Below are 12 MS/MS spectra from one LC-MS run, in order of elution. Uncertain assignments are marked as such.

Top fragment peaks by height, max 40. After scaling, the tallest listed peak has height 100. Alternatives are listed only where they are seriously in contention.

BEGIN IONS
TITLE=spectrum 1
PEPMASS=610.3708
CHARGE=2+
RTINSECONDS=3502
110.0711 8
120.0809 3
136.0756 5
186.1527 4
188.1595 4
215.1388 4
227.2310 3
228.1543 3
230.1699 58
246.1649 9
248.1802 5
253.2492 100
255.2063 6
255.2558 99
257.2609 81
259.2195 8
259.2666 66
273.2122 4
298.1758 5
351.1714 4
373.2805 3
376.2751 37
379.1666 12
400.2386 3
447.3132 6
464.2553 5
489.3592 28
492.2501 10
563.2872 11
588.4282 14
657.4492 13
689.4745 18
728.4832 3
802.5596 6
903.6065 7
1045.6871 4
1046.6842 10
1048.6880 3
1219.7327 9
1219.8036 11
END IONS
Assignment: [+229.1629]-C[+45.9877]LAPLAK[+229.1629]
Confidence: 75%
Fragment annotation: 230.1699 = tag ion; 351.1714 = a1; 376.2751 = y1; 379.1666 = b1; 447.3132 = y2; 464.2553 = a2; 492.2501 = b2; 563.2872 = b3; 657.4492 = y4; 728.4832 = y5; 1219.7327 = precursor

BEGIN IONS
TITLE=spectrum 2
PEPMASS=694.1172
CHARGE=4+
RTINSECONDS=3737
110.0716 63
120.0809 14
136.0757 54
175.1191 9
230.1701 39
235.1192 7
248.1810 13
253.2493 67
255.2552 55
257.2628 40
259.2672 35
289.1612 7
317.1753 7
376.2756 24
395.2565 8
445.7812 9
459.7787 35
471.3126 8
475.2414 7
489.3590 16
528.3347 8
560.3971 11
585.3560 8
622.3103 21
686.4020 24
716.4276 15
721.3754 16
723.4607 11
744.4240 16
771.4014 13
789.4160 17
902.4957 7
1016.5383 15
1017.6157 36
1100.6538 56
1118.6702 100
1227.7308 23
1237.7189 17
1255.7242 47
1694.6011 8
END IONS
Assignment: [TMT6plex]-K[TMT6plex]AMEVTHYLGGENYVFWGGR at M+1
Confidence: 98%
Formula: C122[13C]8H192N30[15N]2O33S; Monoisotopic mass: 2771.4259 Da; Bonds covered: 10 of 19; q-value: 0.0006; Protein match: Xylose isomerase (KIW84_040385, A0A9D4XA28); Stretches of unproven order: K1-M3, Y8-Y14
Fragment annotation: 110.0716 = H immonium; 120.0809 = F immonium; 136.0757 = Y immonium; 175.1191 = y1; 230.1701 = tag ion; 289.1612 = y3; 395.2565 = b3++; 459.7787 = b4++; 475.2414 = y4; 622.3103 = y5; 721.3754 = y6; 1017.6157 = b5; 1100.6538 = b6-H2O; 1118.6702 = b6; 1227.7308 = a7; 1237.7189 = b7-H2O; 1255.7242 = b7

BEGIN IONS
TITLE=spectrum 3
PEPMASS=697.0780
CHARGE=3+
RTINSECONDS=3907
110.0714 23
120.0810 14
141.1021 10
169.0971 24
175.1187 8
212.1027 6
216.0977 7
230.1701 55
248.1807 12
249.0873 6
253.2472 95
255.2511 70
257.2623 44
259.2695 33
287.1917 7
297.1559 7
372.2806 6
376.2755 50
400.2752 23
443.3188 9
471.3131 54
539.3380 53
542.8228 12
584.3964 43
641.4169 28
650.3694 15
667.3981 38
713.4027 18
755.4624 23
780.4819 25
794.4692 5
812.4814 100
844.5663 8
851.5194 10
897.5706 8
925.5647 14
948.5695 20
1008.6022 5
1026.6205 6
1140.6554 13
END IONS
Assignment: [TMT6plex]-GLAIGNGLTNPAIQYK[TMT6plex] at M+1
Confidence: 99%
Formula: C89[13C]8H160N22[15N]2O26; Monoisotopic mass: 2087.2145 Da; Bonds covered: 15 of 15; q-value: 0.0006; Stretches of unproven order: none
Fragment annotation: 141.1021 = PA-CO internal; 169.0971 = PA internal; 212.1027 = NP internal; 216.0977 = TN internal; 230.1701 = tag ion; 287.1917 = b1; 372.2806 = a2; 376.2755 = y1; 400.2752 = b2; 443.3188 = a3; 471.3131 = b3; 539.3380 = y2; 584.3964 = b4; 641.4169 = b5; 650.3694 = y3-NH3; 667.3981 = y3; 755.4624 = b6; 780.4819 = y4; 794.4692 = b7-H2O; 812.4814 = b7; 851.5194 = y5; 897.5706 = a8; 925.5647 = b8; 948.5695 = y6; 1008.6022 = b9-H2O; 1026.6205 = b9; 1140.6554 = b10

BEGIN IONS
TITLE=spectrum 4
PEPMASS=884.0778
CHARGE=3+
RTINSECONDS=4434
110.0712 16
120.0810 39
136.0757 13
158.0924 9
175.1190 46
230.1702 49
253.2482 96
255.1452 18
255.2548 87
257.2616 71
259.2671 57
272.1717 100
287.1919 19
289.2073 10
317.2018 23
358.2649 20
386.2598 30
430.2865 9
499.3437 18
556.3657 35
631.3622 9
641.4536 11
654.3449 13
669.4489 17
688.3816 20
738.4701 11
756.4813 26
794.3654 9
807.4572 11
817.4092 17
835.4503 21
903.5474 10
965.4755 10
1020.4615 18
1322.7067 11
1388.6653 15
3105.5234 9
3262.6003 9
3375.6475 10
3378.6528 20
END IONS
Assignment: [+229.1629]-FYNYFLTQLHEMQNHC[+45.9877]ER at M+2
Confidence: 60%
Fragment annotation: 110.0712 = H immonium; 120.0810 = F immonium; 136.0757 = Y immonium; 158.0924 = y1-NH3; 175.1190 = y1; 230.1702 = tag ion; 654.3449 = b3; 817.4092 = b4

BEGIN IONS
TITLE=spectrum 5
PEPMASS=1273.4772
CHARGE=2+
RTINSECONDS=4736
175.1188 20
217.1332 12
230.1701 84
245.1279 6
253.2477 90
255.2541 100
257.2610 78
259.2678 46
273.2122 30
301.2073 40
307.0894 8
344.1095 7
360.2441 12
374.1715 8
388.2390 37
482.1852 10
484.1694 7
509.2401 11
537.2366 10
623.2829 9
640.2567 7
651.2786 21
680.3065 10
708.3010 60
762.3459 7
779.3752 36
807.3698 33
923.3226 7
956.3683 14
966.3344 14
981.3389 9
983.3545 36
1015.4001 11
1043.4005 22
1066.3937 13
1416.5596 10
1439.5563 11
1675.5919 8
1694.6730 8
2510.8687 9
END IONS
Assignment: [+229.1629]-ASC[+45.9877]NGVC[+45.9877]SPFEM[+15.9949]PPC[+45.9877]GTSAC[+45.9877]R
Confidence: 90%
Fragment annotation: 175.1188 = y1; 217.1332 = PF-CO internal; 230.1701 = tag ion; 245.1279 = PF internal; 273.2122 = a1; 301.2073 = b1; 307.0894 = y2-NH3; 344.1095 = PPC[+45.9877] internal; 360.2441 = a2; 374.1715 = PFE internal; 388.2390 = b2; 482.1852 = y4; 509.2401 = a3; 537.2366 = b3; 623.2829 = a4; 640.2567 = y6; 651.2786 = b4; 680.3065 = a5; 708.3010 = b5; 779.3752 = a6; 807.3698 = b6; 956.3683 = b7; 966.3344 = y9-NH3; 983.3545 = y9; 1015.4001 = a8; 1043.4005 = b8; 1066.3937 = y10-CH4SO; 1416.5596 = b11; 1439.5563 = y13-CH4SO; 1675.5919 = y15-CH4SO

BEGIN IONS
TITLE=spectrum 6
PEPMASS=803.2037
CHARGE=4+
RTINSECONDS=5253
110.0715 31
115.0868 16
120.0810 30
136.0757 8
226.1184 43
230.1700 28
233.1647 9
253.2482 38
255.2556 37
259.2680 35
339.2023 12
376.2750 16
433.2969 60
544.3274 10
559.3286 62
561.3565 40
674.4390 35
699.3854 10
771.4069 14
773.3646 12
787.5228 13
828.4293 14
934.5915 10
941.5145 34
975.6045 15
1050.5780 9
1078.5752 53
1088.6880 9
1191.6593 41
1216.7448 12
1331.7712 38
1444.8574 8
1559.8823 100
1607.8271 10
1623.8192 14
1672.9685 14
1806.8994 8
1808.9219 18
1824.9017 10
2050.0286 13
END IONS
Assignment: no reliable match

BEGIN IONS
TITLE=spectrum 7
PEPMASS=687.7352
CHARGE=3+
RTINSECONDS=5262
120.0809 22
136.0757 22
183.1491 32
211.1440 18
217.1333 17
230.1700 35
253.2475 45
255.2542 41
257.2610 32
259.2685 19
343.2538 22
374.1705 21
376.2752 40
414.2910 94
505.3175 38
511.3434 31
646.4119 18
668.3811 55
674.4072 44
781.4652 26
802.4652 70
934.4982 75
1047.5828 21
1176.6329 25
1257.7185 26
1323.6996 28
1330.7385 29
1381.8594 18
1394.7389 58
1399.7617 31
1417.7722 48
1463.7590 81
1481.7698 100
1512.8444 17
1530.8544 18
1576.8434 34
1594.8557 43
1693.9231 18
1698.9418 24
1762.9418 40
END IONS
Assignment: [TMT6plex]-LAPYQPILPFEVLSSR at M+2
Confidence: 90%
Formula: C95[13C]4H156N21[15N]O25; Monoisotopic mass: 2058.1717 Da; Bonds covered: 7 of 15; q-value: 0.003; Stretches of unproven order: P6-I7, P9-R16
Fragment annotation: 120.0809 = F immonium; 136.0757 = Y immonium; 230.1700 = tag ion; 343.2538 = b1; 374.1705 = PFE internal; 414.2910 = b2; 511.3434 = b3; 646.4119 = a4; 674.4072 = b4; 802.4652 = b5; 934.4982 = y8; 1047.5828 = y9; 1257.7185 = y11

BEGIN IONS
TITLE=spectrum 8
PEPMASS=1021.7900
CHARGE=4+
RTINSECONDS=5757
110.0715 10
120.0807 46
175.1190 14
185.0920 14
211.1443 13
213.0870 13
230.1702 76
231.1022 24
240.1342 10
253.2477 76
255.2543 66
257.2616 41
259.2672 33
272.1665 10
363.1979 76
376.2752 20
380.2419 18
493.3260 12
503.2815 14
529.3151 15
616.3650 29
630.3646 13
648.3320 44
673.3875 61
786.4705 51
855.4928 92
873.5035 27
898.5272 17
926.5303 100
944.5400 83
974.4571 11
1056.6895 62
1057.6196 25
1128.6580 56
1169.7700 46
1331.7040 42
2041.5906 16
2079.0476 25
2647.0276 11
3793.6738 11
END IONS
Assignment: [TMT6plex]-SWLGISALAFTEQIATSPLYTASDK[TMT6plex]PNDIGN[Deamidated]STR
Confidence: 90%
Formula: C176[13C]8H289N43[15N]2O59; Monoisotopic mass: 4083.1206 Da; Precursor mass error: +2.5 ppm; Bonds covered: 14 of 33; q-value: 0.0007; Protein match: CBS domain-containing protein (KIW84_058323, A0A9D4X4N2); Stretches of unproven order: S1-W2, F10-S17, P18-D24, P26-D28, I29-N31, S32-T33
Fragment annotation: 120.0807 = F immonium; 175.1190 = y1; 185.0920 = SP internal; 211.1443 = PL internal; 230.1702 = tag ion; 231.1022 = y4-NH3++; 363.1979 = y3; 503.2815 = b2; 616.3650 = b3; 648.3320 = y6; 673.3875 = b4; 786.4705 = b5; 855.4928 = b6-H2O; 873.5035 = b6; 926.5303 = b7-H2O; 944.5400 = b7; 974.4571 = y9; 1057.6196 = b8; 1128.6580 = b9; 1331.7040 = y10; 2079.0476 = y17

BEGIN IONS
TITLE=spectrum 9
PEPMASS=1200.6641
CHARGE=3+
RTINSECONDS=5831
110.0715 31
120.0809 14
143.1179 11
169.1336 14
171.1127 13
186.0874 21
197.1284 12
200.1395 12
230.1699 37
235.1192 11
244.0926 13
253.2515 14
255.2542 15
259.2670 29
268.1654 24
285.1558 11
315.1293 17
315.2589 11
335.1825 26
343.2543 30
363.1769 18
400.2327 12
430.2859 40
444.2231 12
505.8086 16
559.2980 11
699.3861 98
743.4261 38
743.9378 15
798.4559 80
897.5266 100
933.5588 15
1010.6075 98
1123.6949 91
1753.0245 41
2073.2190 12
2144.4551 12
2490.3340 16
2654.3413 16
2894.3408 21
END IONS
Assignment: [TMT6plex]-LSPGDVVIIPAGHPVAITASSNLNLLGFGINAEN
Confidence: 90%
Formula: C159[13C]4H264N41[15N]O49; Monoisotopic mass: 3598.9562 Da; Precursor mass error: +4.0 ppm; Bonds covered: 10 of 33; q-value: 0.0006; Protein match: Convicilin (cvc, Q9M3X6); Stretches of unproven order: P3-D5, P10-H13, P14-A16, T18-N34
Fragment annotation: 110.0715 = H immonium; 120.0809 = F immonium; 143.1179 = VA-CO internal; 169.1336 = PV-CO internal; 171.1127 = VA internal; 186.0874 = NA internal; 197.1284 = PV internal; 230.1699 = tag ion; 235.1192 = HP internal; 244.0926 = y2-H2O; 268.1654 = PVA internal; 285.1558 = GIN internal; 315.1293 = y3-H2O; 315.2589 = a1; 343.2543 = b1; 363.1769 = PAGH internal; 430.2859 = b2; 559.2980 = PAGHPV internal; 699.3861 = b5; 743.4261 = b13++; 798.4559 = b6; 897.5266 = b7; 933.5588 = b17++; 1010.6075 = b8; 1123.6949 = b9; 1753.0245 = b16

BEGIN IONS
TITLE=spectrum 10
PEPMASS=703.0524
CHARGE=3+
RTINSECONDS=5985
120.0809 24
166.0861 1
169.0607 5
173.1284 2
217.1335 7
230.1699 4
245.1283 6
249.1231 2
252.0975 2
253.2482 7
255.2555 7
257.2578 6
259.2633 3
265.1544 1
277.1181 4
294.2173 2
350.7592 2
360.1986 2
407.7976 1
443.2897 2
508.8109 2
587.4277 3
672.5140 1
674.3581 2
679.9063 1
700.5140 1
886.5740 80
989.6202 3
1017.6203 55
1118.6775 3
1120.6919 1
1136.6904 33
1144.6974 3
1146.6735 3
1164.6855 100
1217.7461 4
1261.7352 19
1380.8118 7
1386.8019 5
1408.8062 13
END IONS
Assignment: [TMT6plex]-K[TMT6plex]IADMFPFFEGTVF
Confidence: 99%
Formula: C97[13C]8H153N17[15N]2O24S; Monoisotopic mass: 2106.1266 Da; Precursor mass error: +4.2 ppm; Bonds covered: 9 of 13; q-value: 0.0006; Stretches of unproven order: A3-D4, F9-T12
Fragment annotation: 120.0809 = F immonium; 166.0861 = y1; 217.1335 = FP-CO internal; 230.1699 = tag ion; 245.1283 = FP internal; 249.1231 = FE-CO internal; 265.1544 = y2; 277.1181 = FE internal; 294.2173 = b1++; 350.7592 = b2++; 587.4277 = b1; 672.5140 = a2; 700.5140 = b2; 886.5740 = b4; 989.6202 = a5; 1017.6203 = b5; 1136.6904 = a6; 1146.6735 = b6-H2O; 1164.6855 = b6; 1261.7352 = b7; 1380.8118 = a8; 1408.8062 = b8

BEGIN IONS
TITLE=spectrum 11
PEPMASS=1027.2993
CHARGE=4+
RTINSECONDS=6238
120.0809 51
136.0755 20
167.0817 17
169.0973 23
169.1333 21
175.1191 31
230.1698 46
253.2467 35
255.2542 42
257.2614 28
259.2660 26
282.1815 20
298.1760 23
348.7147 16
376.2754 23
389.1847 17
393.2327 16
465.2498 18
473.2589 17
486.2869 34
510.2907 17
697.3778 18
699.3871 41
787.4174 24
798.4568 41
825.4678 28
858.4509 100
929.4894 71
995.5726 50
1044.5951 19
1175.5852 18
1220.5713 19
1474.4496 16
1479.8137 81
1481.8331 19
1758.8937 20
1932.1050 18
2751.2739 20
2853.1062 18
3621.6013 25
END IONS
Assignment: [TMT6plex]-ENISNAAVM[Oxidation]IQPSLISYSFNSLPAPALLDVASIAADR at M+2
Confidence: 55%
Fragment annotation: 120.0809 = F immonium; 136.0755 = Y immonium; 175.1191 = y1; 230.1698 = tag ion; 282.1815 = LPA internal; 298.1760 = PSL internal; 389.1847 = M[Oxidation]IQ internal; 473.2589 = b2; 510.2907 = PALLD internal; 787.4174 = b5; 858.4509 = b6; 929.4894 = b7; 1175.5852 = b9; 1479.8137 = y15

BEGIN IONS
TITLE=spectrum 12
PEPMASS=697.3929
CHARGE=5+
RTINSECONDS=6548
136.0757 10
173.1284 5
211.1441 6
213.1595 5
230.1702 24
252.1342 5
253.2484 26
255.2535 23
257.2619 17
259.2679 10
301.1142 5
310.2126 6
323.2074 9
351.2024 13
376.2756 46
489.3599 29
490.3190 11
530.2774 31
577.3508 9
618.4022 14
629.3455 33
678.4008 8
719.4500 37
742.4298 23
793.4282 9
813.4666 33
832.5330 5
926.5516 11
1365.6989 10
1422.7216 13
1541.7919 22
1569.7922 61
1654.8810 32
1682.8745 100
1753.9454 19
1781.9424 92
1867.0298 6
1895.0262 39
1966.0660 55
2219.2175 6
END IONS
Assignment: [TMT6plex]-YGFTAVDRPEGFLVLAIASLGNEITELK[TMT6plex] at M+1
Confidence: 80%
Lower-ranked matches: [TMT6plex]-YGFTAVDRPEGFLVLAIASLGN[Deamidated]EITELK[TMT6plex] (10%)
A deamidated peptide is hard to tell from a heavier isotope of the unmodified one.
Protein match: Poly [ADP-ribose] polymerase (KIW84_074439, A0A9D4VTX5)
Fragment annotation for the first candidate: 136.0757 = Y immonium; 213.1595 = LV internal; 230.1702 = tag ion; 301.1142 = GNE internal; 376.2756 = y1; 489.3599 = y2; 618.4022 = y3; 719.4500 = y4; 832.5330 = y5; 1365.6989 = b10; 1422.7216 = b11; 1541.7919 = a12; 1569.7922 = b12; 1654.8810 = a13; 1682.8745 = b13; 1753.9454 = a14; 1781.9424 = b14; 1867.0298 = a15; 1895.0262 = b15; 1966.0660 = b16; 2219.2175 = b19-H2O

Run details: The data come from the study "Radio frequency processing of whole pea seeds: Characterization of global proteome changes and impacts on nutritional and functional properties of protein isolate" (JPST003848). This sample is of Lathyrus oleraceus subsp. oleraceus origin. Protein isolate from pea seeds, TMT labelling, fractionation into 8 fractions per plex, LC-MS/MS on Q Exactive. Proteins were subjected to digestion with trypsin. Spectrometer: Q Exactive.